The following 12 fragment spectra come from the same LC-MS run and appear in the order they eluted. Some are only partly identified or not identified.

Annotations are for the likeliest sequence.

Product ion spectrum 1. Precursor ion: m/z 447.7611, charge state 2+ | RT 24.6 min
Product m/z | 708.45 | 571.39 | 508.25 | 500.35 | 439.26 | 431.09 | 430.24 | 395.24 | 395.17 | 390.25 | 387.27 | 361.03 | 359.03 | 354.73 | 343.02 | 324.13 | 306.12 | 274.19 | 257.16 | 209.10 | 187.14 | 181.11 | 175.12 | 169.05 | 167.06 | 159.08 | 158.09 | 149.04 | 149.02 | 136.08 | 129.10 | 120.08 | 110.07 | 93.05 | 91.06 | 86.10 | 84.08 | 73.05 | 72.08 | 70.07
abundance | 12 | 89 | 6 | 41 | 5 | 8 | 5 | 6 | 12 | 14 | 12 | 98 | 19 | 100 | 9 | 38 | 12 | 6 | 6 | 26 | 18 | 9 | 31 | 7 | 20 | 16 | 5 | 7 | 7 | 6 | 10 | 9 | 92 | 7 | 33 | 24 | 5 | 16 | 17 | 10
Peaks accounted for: imm(V) at 72.08 | imm(L/I) at 86.10 | imm(H) at 110.07 | y1-NH3 at 158.09 | a2 at 159.08 | y1 at 175.12 | internal AH-CO at 181.11 | internal AH at 209.10 | y2-NH3 at 257.16 | y2 at 274.19 | b3-H2O at 306.12 | b3 at 324.13 | y6^2 at 354.73 | y3 at 387.27 | y7^2 at 390.25 | b4 at 395.17 | y4 at 500.35 | b5 at 508.25 | y5 at 571.39 | y6 at 708.45
Match: DAHALIVR (prob. 0.99)
PTMs: none
Elemental formula: C39H67N13O11
Theoretical neutral mass: 893.5083 Da
Precursor mass error: -0.7 ppm
Explained intensity: 65%
Measured neutral mass: 893.508 Da

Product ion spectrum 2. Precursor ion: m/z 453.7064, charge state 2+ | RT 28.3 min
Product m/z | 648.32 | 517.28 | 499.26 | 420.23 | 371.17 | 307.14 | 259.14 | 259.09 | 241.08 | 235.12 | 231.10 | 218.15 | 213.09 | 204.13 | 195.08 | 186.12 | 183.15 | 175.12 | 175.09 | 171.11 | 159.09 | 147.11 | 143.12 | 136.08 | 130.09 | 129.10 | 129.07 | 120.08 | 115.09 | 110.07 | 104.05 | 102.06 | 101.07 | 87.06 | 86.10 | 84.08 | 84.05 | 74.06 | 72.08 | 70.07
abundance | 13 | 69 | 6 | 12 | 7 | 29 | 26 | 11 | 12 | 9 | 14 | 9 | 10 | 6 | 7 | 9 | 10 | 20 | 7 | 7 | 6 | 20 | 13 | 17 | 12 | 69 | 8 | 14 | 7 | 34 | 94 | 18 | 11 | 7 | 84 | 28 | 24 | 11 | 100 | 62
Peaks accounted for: imm(P) at 70.07 | imm(E-H2O) at 84.05 | imm(K-NH3) at 84.08 | imm(L/I) at 86.10 | a1 at 102.06 | imm(M) at 104.05 | y1-H2O at 129.10 | y1-NH3 at 130.09 | internal LG-CO at 143.12 | y1 at 147.11 | internal LG at 171.11 | a2 at 231.10 | b2-H2O at 241.08 | b2 at 259.09 | y5^2 at 259.14 | y3 at 307.14 | internal PLGC at 371.17 | y4 at 420.23 | y5 at 517.28 | y6 at 648.32
Match: EEMPLGCK (prob. 0.90)
Measured neutral mass: 905.398 Da

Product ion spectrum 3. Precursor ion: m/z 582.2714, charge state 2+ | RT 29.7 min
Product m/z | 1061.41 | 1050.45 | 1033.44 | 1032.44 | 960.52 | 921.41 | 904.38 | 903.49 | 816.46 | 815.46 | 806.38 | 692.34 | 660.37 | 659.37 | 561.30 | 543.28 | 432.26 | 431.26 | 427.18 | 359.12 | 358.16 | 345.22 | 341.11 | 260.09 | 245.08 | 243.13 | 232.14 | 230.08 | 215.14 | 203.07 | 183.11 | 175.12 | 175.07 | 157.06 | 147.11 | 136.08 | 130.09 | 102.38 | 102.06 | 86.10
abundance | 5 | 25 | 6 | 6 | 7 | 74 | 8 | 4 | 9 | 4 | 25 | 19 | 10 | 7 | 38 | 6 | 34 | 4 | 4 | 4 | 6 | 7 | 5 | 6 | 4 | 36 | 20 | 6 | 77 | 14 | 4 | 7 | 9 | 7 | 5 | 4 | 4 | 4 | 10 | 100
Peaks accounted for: imm(L/I) at 86.10 | imm(E) at 102.06 | y1 at 175.12 | a2 at 215.14 | internal DN at 230.08 | y2 at 232.14 | b2 at 243.13 | internal ED at 245.08 | internal EDN-H2O at 341.11 | y3 at 345.22 | b3 at 358.16 | internal EDN at 359.12 | y4 at 432.26 | y5-H2O at 543.28 | y5 at 561.30 | y6 at 692.34 | y7 at 806.38 | y8-NH3 at 904.38 | y8 at 921.41 | y9-H2O at 1032.44 | y9-H2O isotope at 1033.44 | y9 at 1050.45
Match: LEDNMESIGR (prob. 0.50) / IEDNMESIGR (prob. 0.50)
Leucine and isoleucine cannot be told apart here.
Measured neutral mass: 1162.528 Da
Probable second peptide in the scan: SDGSGVDLANVK (2+), giving y1 at 147.11 | b2 at 203.07 | b3 at 260.09 | y4 at 431.26 | y6 at 659.37 | y8 at 815.46

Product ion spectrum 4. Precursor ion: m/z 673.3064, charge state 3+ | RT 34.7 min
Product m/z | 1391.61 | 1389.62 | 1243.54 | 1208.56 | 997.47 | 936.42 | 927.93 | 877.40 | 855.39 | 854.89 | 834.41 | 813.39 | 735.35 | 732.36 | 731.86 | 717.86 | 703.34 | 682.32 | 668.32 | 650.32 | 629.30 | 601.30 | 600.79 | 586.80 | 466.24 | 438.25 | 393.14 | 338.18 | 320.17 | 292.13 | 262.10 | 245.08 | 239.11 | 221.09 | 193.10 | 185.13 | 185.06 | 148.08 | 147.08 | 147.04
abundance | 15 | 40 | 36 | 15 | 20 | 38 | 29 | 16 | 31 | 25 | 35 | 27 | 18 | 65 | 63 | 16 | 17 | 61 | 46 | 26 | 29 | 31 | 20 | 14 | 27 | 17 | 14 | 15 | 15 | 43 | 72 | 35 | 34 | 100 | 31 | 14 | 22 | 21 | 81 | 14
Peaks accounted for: y1 at 147.08 | a2 at 193.10 | b2 at 221.09 | internal TH at 239.11 | y2-NH3 at 245.08 | y2 at 262.10 | b3 at 292.13 | internal VTH at 338.18 | y3 at 393.14 | b6 at 629.30 | b14^2 at 682.32 | b15^2 at 731.86 | b15^2 isotope at 732.36 | b16^2 at 813.39 | y16-H2O^2 at 854.89 | y16-NH3^2 at 855.39 | y18^2 at 927.93 | b18^2 at 936.42 | b13-H2O at 1208.56 | y13 at 1389.62
Match: YGAVTHPGAAAETHVYMDQ (prob. 0.99)
PTMs: none
Elemental formula: C88H128N24O29S
Theoretical neutral mass: 2016.9000 Da
Precursor mass error: -1.3 ppm
Explained intensity: 66%
Measured neutral mass: 2016.897 Da

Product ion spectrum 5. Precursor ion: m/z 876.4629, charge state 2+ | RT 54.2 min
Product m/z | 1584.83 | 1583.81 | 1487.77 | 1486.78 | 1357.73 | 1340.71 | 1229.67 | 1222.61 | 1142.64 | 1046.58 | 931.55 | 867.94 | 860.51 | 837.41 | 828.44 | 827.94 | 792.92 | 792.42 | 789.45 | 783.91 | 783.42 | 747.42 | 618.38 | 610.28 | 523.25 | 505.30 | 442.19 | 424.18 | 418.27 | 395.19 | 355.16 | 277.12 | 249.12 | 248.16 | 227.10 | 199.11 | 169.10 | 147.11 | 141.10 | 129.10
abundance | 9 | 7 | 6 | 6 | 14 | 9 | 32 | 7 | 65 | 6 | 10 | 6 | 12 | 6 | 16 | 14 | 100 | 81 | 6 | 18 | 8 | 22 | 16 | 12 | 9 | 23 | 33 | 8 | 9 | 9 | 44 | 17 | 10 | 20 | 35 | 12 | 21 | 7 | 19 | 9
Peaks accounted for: y1-H2O at 129.10 | a2 at 141.10 | y1 at 147.11 | b2 at 169.10 | internal PE-CO at 199.11 | internal PE at 227.10 | y2 at 248.16 | internal PEQ at 355.16 | b4 at 395.19 | y4 at 418.27 | internal PEQS at 442.19 | y5 at 505.30 | b5 at 523.25 | b6 at 610.28 | y6 at 618.38 | y7 at 747.42 | y15-H2O^2 at 783.42 | y15-NH3^2 at 783.91 | y15^2 at 792.42 | y15^2 isotope at 792.92 | y16^2 at 827.94 | y16^2 isotope at 828.44 | y8 at 860.51 | p-NH3^2 at 867.94 | y9 at 931.55 | y11 at 1142.64 | y12 at 1229.67 | y13-NH3 at 1340.71 | y13 at 1357.73 | y14 at 1486.78
Match: PAPEQSPNAIEISGLTK (prob. 0.99)
PTMs: none
Elemental formula: C76H126N20O27
Theoretical neutral mass: 1750.9101 Da
Precursor mass error: +0.6 ppm
Explained intensity: 89%
Measured neutral mass: 1750.911 Da

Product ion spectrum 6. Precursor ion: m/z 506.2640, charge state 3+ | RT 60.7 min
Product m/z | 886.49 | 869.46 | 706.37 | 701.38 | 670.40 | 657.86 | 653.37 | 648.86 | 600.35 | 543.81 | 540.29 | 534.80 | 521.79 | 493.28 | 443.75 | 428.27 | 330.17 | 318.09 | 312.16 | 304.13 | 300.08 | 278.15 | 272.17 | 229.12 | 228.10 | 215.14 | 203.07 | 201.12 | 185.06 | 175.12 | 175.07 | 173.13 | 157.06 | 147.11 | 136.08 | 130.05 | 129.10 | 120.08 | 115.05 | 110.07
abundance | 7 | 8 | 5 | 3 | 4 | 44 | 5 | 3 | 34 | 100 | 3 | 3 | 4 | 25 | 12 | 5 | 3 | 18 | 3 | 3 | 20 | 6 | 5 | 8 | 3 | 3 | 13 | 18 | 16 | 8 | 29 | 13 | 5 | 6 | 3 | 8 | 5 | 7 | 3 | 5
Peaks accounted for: internal TV-CO at 173.13 | a2 at 175.07 | y1 at 175.12 | b2-H2O at 185.06 | internal TV at 201.12 | b2 at 203.07 | internal IT at 215.14 | internal DI at 229.12 | y2 at 272.17 | b3-H2O at 300.08 | internal TVC at 304.13 | internal DIT-H2O at 312.16 | b3 at 318.09 | internal DIT at 330.17 | y3 at 428.27 | y7^2 at 443.75 | y8^2 at 493.28 | y9-H2O^2 at 534.80 | y4-NH3 at 540.29 | y9^2 at 543.81 | y10^2 at 600.35 | y11-H2O^2 at 648.86 | y5-NH3 at 653.37 | y11^2 at 657.86 | y5 at 670.40 | y12^2 at 701.38 | y7-NH3 at 869.46 | y7 at 886.49
Match: DSDITVCILERPR (prob. 0.90)
Measured neutral mass: 1515.770 Da

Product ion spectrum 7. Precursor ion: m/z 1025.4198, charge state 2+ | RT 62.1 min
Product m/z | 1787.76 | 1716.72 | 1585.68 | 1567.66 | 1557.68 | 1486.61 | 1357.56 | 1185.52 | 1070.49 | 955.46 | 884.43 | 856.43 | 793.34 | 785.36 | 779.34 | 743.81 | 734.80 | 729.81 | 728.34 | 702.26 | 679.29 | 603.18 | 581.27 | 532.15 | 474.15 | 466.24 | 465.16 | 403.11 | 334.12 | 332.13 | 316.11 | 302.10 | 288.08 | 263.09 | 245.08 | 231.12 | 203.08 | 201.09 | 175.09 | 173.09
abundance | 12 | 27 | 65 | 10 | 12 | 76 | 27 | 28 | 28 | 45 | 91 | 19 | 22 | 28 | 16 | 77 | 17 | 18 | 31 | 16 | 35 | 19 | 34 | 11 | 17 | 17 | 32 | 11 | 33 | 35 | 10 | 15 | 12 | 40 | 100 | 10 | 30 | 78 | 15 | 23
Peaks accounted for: internal AE-CO at 173.09 | internal MA-CO at 175.09 | internal AE at 201.09 | internal MA at 203.08 | internal VM at 231.12 | y2-H2O at 245.08 | y2 at 263.09 | internal DDG at 288.08 | internal ADD at 302.10 | y3-H2O at 316.11 | internal MAE at 332.13 | y3 at 334.12 | internal DDGD at 403.11 | y4 at 465.16 | b5 at 466.24 | b6 at 581.27 | b14^2 at 679.29 | b7 at 728.34 | b15-H2O^2 at 734.80 | b15^2 at 743.81 | b8 at 785.36 | b16^2 at 793.34 | a9 at 856.43 | b9 at 884.43 | b10 at 955.46 | b11 at 1070.49 | b12 at 1185.52 | b14 at 1357.56 | b15 at 1486.61 | a16 at 1557.68 | b16-H2O at 1567.66 | b16 at 1585.68 | b17 at 1716.72 | b18 at 1787.76
Match: ASHGLDFGVADDGDEVMAED (prob. 0.99)
PTMs: none
Elemental formula: C84H124N22O36S
Theoretical neutral mass: 2048.8269 Da
Precursor mass error: -0.9 ppm
Explained intensity: 92%
Measured neutral mass: 2048.825 Da

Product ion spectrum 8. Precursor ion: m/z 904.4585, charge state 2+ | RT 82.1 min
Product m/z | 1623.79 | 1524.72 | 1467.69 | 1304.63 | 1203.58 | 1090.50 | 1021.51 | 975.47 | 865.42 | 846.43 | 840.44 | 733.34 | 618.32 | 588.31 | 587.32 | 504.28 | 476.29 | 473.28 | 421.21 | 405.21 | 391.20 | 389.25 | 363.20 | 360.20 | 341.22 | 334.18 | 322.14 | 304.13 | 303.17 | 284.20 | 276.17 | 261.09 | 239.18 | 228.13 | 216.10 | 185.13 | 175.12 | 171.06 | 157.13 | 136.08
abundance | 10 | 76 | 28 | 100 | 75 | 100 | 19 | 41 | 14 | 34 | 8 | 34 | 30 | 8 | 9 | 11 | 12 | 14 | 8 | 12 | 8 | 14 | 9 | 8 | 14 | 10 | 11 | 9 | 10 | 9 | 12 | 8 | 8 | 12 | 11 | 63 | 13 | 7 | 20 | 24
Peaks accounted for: imm(Y) at 136.08 | a2 at 157.13 | y1 at 175.12 | b2 at 185.13 | internal AVG at 228.13 | y2 at 276.17 | b3 at 284.20 | internal GYT-H2O at 304.13 | internal GYT at 322.14 | b4 at 341.22 | y3 at 389.25 | internal AVGY at 391.20 | internal VGYT at 421.21 | a5 at 476.29 | b5 at 504.28 | b6-H2O at 587.32 | y5 at 618.32 | y6 at 733.34 | y7 at 846.43 | y8 at 975.47 | y9 at 1090.50 | y10 at 1203.58 | b12 at 1304.63 | y12 at 1467.69 | y13 at 1524.72 | y14 at 1623.79
Match: LAVGYTLDELDNDITR (prob. 0.99)
PTMs: none
Elemental formula: C78H126N20O29
Theoretical neutral mass: 1806.9000 Da
Precursor mass error: +1.4 ppm
Explained intensity: 84%
Measured neutral mass: 1806.902 Da

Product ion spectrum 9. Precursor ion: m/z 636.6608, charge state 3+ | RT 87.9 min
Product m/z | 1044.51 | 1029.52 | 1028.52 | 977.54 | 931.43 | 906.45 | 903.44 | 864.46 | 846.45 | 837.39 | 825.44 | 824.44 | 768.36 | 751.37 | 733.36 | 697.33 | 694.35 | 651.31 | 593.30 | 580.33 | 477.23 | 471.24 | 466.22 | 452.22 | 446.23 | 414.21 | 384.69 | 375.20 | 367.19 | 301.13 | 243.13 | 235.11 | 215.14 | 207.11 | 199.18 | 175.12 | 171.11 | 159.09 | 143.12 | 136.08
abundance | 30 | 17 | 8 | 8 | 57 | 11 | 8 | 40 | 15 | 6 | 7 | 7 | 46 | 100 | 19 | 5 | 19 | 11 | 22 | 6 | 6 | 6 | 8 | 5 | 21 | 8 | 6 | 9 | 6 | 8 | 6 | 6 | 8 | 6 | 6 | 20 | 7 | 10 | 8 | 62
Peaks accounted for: imm(Y) at 136.08 | internal LG-CO at 143.12 | internal LG at 171.11 | y1 at 175.12 | internal AY-CO at 207.11 | internal AY at 235.11 | b2 at 301.13 | y7-H2O^2 at 367.19 | y3 at 375.20 | b7^2 at 384.69 | b3 at 414.21 | y4 at 446.23 | b8^2 at 466.22 | b4 at 471.24 | y5 at 593.30 | y6 at 694.35 | b6 at 697.33 | y7-H2O at 733.36 | y7 at 751.37 | b7 at 768.36 | y8-H2O at 846.45 | y8 at 864.46 | a8 at 903.44 | b8 at 931.43 | y9 at 977.54 | b9 at 1044.51
Match: YHLGPEAYLLGTFAAER (prob. 0.99)
PTMs: none
Elemental formula: C89H130N22O25
Theoretical neutral mass: 1906.9577 Da
Precursor mass error: +1.5 ppm
Explained intensity: 83%
Measured neutral mass: 1906.961 Da

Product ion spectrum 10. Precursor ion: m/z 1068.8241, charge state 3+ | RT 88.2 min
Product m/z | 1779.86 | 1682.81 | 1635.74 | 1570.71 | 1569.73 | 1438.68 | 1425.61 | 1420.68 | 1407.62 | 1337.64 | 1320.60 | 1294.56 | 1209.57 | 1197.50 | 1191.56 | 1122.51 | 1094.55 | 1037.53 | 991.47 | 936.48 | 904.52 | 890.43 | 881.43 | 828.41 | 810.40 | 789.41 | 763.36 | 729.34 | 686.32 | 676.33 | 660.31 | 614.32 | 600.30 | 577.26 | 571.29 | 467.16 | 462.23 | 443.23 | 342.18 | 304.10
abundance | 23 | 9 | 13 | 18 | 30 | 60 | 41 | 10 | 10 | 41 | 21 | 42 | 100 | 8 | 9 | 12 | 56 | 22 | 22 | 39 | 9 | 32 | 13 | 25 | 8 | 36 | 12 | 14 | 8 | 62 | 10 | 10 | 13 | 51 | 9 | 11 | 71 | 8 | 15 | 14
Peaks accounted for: internal GDM at 304.10 | internal MPL at 342.18 | y4 at 462.23 | internal FM(ox)GD at 467.16 | b5 at 614.32 | b6 at 729.34 | b7-H2O at 810.40 | b7 at 828.41 | y16-H2O^2 at 881.43 | y16^2 at 890.43 | b9 at 1122.51 | b11 at 1294.56 | b12 at 1425.61 | y14 at 1569.73 | b14 at 1635.74 | y15 at 1682.81 | y16 at 1779.86
Match: DIKEQDVFM(ox)GDMPLM(ox)TQNGTFVVNGTER (prob. 0.90)
PTMs: oxidation on M9 and oxidation on M15
Elemental formula: C135H214N36O48S3
Theoretical neutral mass: 3203.4573 Da
Precursor mass error: -2.1 ppm
Explained intensity: 37%
Measured neutral mass: 3203.450 Da

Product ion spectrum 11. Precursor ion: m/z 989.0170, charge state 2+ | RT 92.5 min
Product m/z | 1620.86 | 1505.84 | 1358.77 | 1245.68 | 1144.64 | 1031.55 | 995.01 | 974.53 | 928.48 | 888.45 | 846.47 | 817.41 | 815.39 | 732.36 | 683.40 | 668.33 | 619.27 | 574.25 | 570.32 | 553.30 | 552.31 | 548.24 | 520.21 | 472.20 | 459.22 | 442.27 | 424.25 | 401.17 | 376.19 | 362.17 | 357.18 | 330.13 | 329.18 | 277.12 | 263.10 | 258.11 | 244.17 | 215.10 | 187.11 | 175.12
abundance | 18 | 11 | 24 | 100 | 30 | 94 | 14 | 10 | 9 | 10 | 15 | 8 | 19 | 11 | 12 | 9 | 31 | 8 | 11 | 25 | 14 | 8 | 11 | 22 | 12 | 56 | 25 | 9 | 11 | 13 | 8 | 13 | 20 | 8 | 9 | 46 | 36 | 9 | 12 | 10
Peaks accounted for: internal DV-CO at 187.11 | internal DV at 215.10 | y2 at 244.17 | b3 at 258.11 | internal DF at 263.10 | a4 at 329.18 | internal DVD at 330.13 | b4 at 357.18 | internal VDF at 362.17 | internal DFI at 376.19 | internal ADVD at 401.17 | y4-H2O at 424.25 | y4 at 442.27 | b5 at 472.20 | y5-H2O at 552.31 | y5-NH3 at 553.30 | y5 at 570.32 | b6 at 619.27 | y6 at 683.40 | b7 at 732.36 | b8-H2O at 815.39 | y7 at 846.47 | b9-H2O at 928.48 | y8 at 974.53 | y9 at 1031.55 | y10 at 1144.64 | y11 at 1245.68 | y12 at 1358.77 | y13 at 1505.84 | y14 at 1620.86
Match: AADVDFITIGQYLQPTPK (prob. 0.99)
PTMs: none
Elemental formula: C91H141N21O28
Theoretical neutral mass: 1976.0255 Da
Precursor mass error: -3.1 ppm
Explained intensity: 88%
Measured neutral mass: 1976.019 Da

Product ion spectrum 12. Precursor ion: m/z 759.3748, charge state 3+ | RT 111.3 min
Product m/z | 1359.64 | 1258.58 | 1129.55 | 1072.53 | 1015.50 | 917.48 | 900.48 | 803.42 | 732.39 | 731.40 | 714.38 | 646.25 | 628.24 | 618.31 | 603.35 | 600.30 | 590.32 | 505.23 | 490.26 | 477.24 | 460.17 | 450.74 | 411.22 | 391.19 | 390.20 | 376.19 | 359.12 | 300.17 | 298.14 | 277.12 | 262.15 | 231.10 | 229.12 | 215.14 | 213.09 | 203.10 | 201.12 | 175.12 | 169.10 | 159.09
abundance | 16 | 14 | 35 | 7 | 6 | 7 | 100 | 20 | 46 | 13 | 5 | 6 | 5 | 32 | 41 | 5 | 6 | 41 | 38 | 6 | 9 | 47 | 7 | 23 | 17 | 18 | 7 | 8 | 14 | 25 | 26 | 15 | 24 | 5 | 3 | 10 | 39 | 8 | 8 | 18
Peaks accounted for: imm(W) at 159.09 | internal PA at 169.10 | y1 at 175.12 | a2 at 201.12 | internal TE-CO at 203.10 | internal DP at 213.09 | b2 at 229.12 | internal TE at 231.10 | y2 at 262.15 | internal FE at 277.12 | internal PAE at 298.14 | internal LW at 300.17 | internal EGGD at 359.12 | b3 at 376.19 | internal LFE at 390.20 | y3 at 391.19 | internal PAEI at 411.22 | y8^2 at 450.74 | a4 at 477.24 | y4 at 490.26 | b4 at 505.23 | a5 at 590.32 | b5-H2O at 600.30 | y5 at 603.35 | b5 at 618.31 | y6-H2O at 714.38 | b6 at 731.40 | y6 at 732.39 | y7 at 803.42 | y8 at 900.48 | b7 at 917.48 | y9 at 1015.50 | y10 at 1072.53 | y11 at 1129.55 | y12 at 1258.58 | y13 at 1359.64
Match: DLFEILWTEGGDPAEIVESR (prob. 0.99)
PTMs: none
Elemental formula: C102H154N24O35
Theoretical neutral mass: 2275.1008 Da
Precursor mass error: +0.8 ppm
Explained intensity: 97%
Measured neutral mass: 2275.103 Da

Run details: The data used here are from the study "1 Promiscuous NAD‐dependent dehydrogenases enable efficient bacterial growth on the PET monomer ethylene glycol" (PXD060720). Species sampled: Paracoccus denitrificans SD1. Sample conditions: material: cells. The proteins had been digested by trypsin. Instrument: Orbitrap Exploris 480; fragmentation: HCD.